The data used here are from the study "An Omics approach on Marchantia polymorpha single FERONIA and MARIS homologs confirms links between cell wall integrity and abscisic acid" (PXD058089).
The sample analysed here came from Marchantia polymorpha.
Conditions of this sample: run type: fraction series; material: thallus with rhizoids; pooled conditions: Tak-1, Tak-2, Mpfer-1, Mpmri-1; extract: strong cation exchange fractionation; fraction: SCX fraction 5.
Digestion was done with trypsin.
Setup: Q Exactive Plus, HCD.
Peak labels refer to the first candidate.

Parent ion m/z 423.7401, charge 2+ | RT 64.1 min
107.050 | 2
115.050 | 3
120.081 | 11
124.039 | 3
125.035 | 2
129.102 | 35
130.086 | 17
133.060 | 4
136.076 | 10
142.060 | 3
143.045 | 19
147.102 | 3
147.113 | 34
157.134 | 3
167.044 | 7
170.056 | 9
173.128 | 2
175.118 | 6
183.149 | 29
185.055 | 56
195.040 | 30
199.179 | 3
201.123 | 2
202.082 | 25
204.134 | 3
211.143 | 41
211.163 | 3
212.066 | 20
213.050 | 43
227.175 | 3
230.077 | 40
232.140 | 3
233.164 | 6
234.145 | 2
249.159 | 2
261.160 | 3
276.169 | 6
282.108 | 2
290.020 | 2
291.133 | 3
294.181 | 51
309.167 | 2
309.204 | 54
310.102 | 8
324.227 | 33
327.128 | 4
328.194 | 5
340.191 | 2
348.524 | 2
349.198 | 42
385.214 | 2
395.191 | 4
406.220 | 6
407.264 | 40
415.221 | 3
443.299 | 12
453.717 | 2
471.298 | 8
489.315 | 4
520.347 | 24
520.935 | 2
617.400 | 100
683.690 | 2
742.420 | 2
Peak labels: 147.113 [y1+ +K], 294.181 [y2+ +F], 407.264 [y3+ +L], 520.347 [y4+ +L], 617.400 [y5+ +P], 309.204 [y5++], 230.077 [b2+ +DN], 327.128 [b3+ +P], 129.102 [y1-H2O+], 130.086 [y1-NH3+], 276.169 [y2-H2O+], 212.066 [b2-H2O+], 213.050 [b2-NH3+], 310.102 [b3-NH3+], 202.082 [a2+], 415.221 [parent-NH3++], 183.149 [internal-PL-CO], 199.179 [internal-LL-CO], 211.143 [internal-PL], 227.175 [internal-LL], 233.164 [internal-LF-CO], 261.160 [internal-LF], 324.227 [internal-PLL], 471.298 [internal-PLLF], 120.081 [immonium F]
Top hit: DNPLLFK
Estimated confidence: 99%
PTMs: none
Calculated monoisotopic mass: 845.4647 Da
Mass error: +1.1 ppm
Explained intensity: 70%
Bond coverage: 5 of 6
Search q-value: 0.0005
Residues whose order the peaks leave open: D1-N2